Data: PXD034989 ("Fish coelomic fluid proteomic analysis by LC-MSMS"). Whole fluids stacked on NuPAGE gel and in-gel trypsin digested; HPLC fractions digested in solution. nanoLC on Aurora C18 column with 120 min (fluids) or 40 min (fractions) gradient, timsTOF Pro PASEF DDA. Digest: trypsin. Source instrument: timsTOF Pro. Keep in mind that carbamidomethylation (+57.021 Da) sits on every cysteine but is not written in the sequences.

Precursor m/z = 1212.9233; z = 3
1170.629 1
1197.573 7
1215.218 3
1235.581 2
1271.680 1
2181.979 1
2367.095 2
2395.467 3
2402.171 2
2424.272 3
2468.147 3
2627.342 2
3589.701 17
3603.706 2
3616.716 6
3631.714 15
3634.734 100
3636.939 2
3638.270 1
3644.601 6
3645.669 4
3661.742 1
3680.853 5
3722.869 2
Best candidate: ISGWGATESSEYGSVHLLDAQVLLISQEACSSNK
Est. probability: 60%
Runners-up: other (prob. 40%)
Annotation: 2627.342 is b25